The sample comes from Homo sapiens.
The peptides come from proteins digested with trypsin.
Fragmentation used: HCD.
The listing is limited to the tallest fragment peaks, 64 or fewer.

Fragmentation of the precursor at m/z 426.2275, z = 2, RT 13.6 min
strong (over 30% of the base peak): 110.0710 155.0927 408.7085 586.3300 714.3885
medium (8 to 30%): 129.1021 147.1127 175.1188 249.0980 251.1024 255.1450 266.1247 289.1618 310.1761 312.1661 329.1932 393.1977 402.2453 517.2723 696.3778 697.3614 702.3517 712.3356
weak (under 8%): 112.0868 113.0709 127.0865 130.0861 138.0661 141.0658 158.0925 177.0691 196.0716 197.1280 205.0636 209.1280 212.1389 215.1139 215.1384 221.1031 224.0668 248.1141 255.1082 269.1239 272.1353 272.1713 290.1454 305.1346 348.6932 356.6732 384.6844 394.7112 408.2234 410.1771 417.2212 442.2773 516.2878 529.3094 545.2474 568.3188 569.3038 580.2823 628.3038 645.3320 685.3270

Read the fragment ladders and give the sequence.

The uncharged mass of the precursor at m/z 426.2275 (2+) is 850.440 Da.

y ions, from the C-terminus, starting at water plus a proton (19.018):
y1 175.1188: +156.1010 = R
y2 272.1713: +97.0525 = P
y3 329.1932: +57.0219 = G
y4 442.2773: +113.0841 = L/I
y5 529.3094: +87.0321 = S
y6 586.3300: +57.0206 = G
y7 714.3885: +128.0585 = Q
Remainder from the last y ion to MH+: 137.06 = H

b-ion series, N-terminus onward, starting at 1.007 (a proton):
b2 266.1247: +265.1174 = possibly H + Q
b4 410.1771: +144.0524 = possibly G + S
b6 580.2823: +170.1052 = possibly A + V, or G + L/I
Whole peptide (MH+, less water) minus the last b ion: 253.15 = possibly P + R

Calculated mass 850.441 Da; matched peptide HQGSLGPR. Telling L from I takes more than these masses.

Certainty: confident, 99%
Identified fragments: 110.0710 imm. H, 112.0868 imm. R-NH3, 158.0925 y1-NH3, 175.1188 y1, 248.1141 b2-H2O, 249.0980 b2-NH3, 255.1450 y2-NH3, 266.1247 b2, 272.1713 y2, 305.1346 b3-H2O, 312.1661 y3-NH3, 329.1932 y3, 348.6932 y7-H2O^2, 410.1771 b4, 417.2212 precursor-H2O^2, 442.2773 y4, 529.3094 y5, 568.3188 y6-H2O, 569.3038 y6-NH3, 580.2823 b6, 586.3300 y6, 696.3778 y7-H2O, 697.3614 y7-NH3, 714.3885 y7